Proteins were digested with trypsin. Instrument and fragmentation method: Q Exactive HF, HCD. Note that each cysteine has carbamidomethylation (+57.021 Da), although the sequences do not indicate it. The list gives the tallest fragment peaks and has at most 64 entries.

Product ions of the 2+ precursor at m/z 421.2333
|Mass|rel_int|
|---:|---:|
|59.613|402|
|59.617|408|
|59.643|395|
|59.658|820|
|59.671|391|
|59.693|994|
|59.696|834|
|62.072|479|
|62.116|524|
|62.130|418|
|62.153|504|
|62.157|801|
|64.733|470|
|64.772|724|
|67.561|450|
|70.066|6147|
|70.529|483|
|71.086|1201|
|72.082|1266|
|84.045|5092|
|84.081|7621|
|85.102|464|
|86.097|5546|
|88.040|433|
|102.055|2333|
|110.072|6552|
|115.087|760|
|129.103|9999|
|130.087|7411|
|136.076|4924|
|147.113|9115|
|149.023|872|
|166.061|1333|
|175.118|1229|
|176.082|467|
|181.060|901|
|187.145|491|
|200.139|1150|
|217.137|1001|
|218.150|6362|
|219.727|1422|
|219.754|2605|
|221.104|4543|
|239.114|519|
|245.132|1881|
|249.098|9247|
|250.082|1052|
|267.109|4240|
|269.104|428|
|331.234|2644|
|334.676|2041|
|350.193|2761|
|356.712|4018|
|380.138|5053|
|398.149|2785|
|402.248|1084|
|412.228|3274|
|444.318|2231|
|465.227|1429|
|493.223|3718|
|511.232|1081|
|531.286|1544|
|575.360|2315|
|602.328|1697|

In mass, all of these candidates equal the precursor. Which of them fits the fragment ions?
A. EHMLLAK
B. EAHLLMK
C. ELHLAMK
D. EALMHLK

A = EHMLLAK. Matched b and y fragment ions: 9 for A, 2 for B, 2 for C and 2 for D.

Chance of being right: 99%
Assigned peaks:
  84.045 E-H2O immonium
  84.081 K-NH3 immonium
  86.097 L/I immonium
  102.055 a1
  110.072 H immonium
  129.103 y1-H2O
  130.087 y1-NH3
  147.113 y1
  200.139 y2-H2O
  217.137 internal ML-CO
  218.150 y2
  239.114 a2
  245.132 internal ML
  249.098 b2-H2O
  267.109 b2
  269.104 internal HM
  331.234 y3
  356.712 y6++
  380.138 b3-H2O
  398.149 b3
  412.228 precursor-H2O++
  444.318 y4
  493.223 b4-H2O
  511.232 b4
  575.360 y5